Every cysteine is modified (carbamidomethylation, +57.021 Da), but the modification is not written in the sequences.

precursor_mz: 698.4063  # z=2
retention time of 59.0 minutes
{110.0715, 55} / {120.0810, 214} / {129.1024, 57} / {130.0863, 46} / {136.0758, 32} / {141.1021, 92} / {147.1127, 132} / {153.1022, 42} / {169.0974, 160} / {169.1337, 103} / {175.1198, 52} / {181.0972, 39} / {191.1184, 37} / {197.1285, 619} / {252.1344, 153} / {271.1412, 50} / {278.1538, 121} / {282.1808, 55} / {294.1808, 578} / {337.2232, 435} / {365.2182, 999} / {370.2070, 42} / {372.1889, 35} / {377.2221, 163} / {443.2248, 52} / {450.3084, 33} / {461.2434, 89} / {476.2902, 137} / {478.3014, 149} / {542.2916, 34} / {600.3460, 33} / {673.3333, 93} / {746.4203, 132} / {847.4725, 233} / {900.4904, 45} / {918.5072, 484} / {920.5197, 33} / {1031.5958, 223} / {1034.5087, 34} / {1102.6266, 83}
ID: (+26.02)-LGPALATGNVVVMK, 0.90
Modifications: an acetaldehyde adduct on the N-terminus; Precursor mass error: +1.8 ppm; Share of listed intensity explained: 85%; Bonds covered: 10 of 13; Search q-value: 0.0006; From protein: Aldehyde dehydrogenase, mitochondrial (ALDH2, P05091); Measured neutral mass: 1394.798 Da; Stretches of unproven order: L1-G2, G8-V10
Ion assignments:
* 365.2182 = b4+
* 197.1285 = b2+
* 294.1808 = b3+
* 918.5072 = y9+
* 337.2232 = a4+
* 847.4725 = y8+
* 1031.5958 = y10+
* 377.2221 = y3+
* 169.0974 = PA internal
* 478.3014 = b5+
* 476.2902 = y4+
* 147.1127 = y1+
* 746.4203 = y7+
* 278.1538 = y2+
* 169.1337 = a2+
* 141.1021 = PA-CO internal
* 1102.6266 = y11+
* 129.1024 = y1-H2O+
* 282.1808 = PAL internal
* 271.1412 = GNV internal
* 130.0863 = y1-NH3+
* 900.4904 = y9-H2O+
* 370.2070 = GNVV internal
* 372.1889 = TGNV internal
* 600.3460 = y12++
* 450.3084 = a5+
* 920.5197 = b10+

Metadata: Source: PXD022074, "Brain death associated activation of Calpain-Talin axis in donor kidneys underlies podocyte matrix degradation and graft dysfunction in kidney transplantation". The sample is from Homo sapiens. Sample conditions: run type: fraction series; material: kidney cortex biopsy, pooled; fraction: gel slice 13. The digest was prepared with trypsin. MS used: Q Exactive HF.